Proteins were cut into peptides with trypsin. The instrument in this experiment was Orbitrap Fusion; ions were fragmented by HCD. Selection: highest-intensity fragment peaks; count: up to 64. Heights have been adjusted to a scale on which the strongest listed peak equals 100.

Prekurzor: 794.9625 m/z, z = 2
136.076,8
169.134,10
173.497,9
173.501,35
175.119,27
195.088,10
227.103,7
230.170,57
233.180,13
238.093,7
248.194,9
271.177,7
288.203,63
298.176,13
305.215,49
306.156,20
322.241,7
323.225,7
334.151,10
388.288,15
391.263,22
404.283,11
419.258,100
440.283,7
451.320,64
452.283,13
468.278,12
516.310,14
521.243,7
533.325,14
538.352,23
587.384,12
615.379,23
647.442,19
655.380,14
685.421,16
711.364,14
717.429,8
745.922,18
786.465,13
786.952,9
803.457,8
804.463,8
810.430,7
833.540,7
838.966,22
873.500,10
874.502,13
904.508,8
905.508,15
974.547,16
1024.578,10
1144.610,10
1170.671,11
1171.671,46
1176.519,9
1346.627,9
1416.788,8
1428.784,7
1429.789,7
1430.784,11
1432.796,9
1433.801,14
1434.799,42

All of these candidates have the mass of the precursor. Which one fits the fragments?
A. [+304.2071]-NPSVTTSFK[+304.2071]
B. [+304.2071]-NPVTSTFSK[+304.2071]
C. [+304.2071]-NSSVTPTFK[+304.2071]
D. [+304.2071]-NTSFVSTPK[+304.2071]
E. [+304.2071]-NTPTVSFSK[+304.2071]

(B)
Matched b and y ion counts: 8 for A, 12 for B, 3 for C, 3 for D and 6 for E.

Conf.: high
What each peak is:
* 298.18 = PVT internal
* 305.22 = whole tag
* 391.26 = a1
* 419.26 = b1
* 451.32 = y1
* 516.31 = b2
* 538.35 = y2
* 587.38 = a3
* 615.38 = b3
* 685.42 = y3
* 786.47 = y4
* 803.46 = b5
* 804.46 = b5 M+1
* 873.50 = y5
* 904.51 = b6
* 974.55 = y6
* 1170.67 = y8